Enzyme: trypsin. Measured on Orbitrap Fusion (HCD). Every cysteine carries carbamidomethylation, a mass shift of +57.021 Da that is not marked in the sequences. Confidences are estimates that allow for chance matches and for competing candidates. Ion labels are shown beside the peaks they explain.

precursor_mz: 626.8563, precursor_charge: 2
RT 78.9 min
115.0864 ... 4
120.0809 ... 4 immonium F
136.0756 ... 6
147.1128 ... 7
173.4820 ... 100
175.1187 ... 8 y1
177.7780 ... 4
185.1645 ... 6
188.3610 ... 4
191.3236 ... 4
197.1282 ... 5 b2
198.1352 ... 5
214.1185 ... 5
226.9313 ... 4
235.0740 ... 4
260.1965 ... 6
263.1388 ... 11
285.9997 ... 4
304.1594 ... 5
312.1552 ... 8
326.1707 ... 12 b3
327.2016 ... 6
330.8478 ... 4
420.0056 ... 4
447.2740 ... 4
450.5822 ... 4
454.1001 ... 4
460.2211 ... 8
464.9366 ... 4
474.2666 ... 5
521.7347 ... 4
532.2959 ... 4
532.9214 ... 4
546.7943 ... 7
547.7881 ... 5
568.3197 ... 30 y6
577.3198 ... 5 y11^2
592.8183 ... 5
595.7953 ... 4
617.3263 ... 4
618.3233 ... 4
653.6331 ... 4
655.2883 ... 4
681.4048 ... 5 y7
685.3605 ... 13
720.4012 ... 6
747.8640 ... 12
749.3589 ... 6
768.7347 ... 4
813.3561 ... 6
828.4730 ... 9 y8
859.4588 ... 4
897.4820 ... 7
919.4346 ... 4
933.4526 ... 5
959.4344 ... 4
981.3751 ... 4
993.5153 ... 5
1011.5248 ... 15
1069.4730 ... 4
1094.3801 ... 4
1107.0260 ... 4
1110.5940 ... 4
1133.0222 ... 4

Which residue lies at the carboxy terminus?
Arginine, i.e. R.

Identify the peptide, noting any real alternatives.
VPEVFIPPAGAR
Estimated probability: 0.99

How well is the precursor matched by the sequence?
We calculate m/z 626.8561, so the error is +0.4 ppm.

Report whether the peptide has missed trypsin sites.
None were missed.